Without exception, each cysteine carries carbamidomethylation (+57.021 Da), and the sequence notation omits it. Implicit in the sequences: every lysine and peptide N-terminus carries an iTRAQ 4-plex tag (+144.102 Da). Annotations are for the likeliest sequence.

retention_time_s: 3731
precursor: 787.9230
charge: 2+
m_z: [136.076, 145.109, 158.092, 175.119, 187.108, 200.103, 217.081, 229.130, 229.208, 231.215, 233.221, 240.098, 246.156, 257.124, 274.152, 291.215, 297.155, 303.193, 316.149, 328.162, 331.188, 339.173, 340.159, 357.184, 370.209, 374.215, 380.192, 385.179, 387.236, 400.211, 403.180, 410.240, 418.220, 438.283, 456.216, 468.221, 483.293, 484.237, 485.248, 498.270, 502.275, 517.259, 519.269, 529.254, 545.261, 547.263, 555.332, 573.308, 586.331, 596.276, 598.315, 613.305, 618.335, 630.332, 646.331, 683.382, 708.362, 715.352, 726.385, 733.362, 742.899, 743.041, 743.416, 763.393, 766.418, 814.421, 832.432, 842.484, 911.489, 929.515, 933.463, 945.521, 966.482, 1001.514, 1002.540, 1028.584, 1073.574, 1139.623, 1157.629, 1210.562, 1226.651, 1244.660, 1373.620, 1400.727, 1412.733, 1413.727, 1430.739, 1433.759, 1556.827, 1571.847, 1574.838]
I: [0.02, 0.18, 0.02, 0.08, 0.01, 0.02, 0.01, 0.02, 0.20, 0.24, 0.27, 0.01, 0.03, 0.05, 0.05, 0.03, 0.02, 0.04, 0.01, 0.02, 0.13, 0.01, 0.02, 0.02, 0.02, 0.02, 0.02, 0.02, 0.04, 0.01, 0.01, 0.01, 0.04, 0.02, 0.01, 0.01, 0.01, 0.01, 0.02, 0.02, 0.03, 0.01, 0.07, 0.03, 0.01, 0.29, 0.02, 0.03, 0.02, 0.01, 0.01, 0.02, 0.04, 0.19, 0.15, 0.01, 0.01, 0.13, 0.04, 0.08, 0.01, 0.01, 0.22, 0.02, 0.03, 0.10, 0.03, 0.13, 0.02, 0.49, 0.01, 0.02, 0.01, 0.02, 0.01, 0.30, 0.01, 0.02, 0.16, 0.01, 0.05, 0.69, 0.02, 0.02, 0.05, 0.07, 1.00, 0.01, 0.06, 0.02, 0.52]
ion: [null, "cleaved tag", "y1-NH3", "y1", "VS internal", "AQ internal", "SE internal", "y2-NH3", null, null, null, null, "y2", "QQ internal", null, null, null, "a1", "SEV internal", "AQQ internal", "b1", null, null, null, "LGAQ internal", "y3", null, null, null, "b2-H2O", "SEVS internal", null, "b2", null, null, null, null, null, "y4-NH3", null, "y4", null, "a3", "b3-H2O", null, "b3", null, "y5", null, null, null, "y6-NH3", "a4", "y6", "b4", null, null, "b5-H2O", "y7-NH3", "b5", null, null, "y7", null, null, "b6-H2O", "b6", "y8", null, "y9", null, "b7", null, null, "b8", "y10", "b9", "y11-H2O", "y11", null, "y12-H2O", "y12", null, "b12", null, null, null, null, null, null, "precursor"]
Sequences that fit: {"WSEVSVLGAQQAR": "99%"}
Calculated monoisotopic mass: 1573.8334 Da; Precursor mass error: -1.3 ppm; Bonds covered: 12 of 12; Protein match: Peptidyl-prolyl cis-trans isomerase (ppiD, A0A1D3H8T1); Position in protein: 408-420; Taxon: Neisseria gonorrhoeae

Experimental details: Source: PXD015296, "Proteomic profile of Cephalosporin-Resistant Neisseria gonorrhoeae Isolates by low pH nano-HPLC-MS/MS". Species: Neisseria gonorrhoeae. The sample: material: cells; medium: GC agar; time: 20 h growth; extract: whole-cell lysate, tryptic peptides; itraq channels: reference strain ATCC 49226 (114) and three cephalosporin-resistant clinical isolates (115, 116, 117). Proteolytic enzyme: trypsin. Run on Q Exactive.